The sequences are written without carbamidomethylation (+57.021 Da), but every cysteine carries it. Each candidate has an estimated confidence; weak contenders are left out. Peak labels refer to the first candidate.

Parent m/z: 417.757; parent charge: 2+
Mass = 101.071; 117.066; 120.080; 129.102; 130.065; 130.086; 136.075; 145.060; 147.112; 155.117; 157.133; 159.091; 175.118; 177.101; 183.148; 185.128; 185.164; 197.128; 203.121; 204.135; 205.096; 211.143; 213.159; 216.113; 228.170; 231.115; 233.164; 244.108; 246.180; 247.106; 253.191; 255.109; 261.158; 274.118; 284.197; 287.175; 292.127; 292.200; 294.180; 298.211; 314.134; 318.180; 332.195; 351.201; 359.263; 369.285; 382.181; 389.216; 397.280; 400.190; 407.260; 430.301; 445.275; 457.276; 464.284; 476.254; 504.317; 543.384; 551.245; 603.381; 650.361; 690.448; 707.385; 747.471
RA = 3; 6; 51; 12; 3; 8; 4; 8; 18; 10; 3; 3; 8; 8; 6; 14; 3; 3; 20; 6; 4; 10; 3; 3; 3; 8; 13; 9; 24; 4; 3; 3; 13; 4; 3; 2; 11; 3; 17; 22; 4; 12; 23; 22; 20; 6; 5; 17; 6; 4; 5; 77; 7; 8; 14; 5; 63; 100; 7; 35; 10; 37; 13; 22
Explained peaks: 147.112: y1; 246.180: y2; 359.263: y3; 430.301: y4; 543.384: y5; 690.448: y6; 747.471: y7; 145.060: b2; 292.127: b3; 129.102: y1-H2O; 130.086: y1-NH3; 228.170: y2-H2O; 274.118: b3-H2O; 117.066: a2; 157.133: internal LA-CO; 177.101: internal GF-CO; 185.128: internal LA; 185.164: internal LV-CO; 205.096: internal GF; 213.159: internal LV; 233.164: internal FL-CO; 261.158: internal FL; 284.197: internal ALV; 298.211: internal LAL; 318.180: internal GFL; 332.195: internal FLA; 389.216: internal GFLA; 397.280: internal LALV; 445.275: internal FLAL; 120.080: Imm-F
Best match: SGFLALVK, probability 99%
Chemical formula: C40H67N9O10; Monoisotopic mass: 833.5011 Da; Bonds covered: 7 of 7; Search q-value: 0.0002; Protein match: Ribosomal protein L2 C-terminal domain-containing protein (PPAR00522_LOCUS12827, A0A7S0V433); Location: 160-167; Order not fixed by the main ion series: none

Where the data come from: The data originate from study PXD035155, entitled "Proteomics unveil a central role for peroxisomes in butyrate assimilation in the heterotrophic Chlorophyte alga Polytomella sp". The biological material was derived from Polytomella sp. SAG 198.80. Recorded for this sample: strain: SAG 198.80; material: cells; medium: HBP medium with butyrate (1 gC/L); time: exponential growth phase. The protease here was trypsin. MS instrument: Q Exactive HF.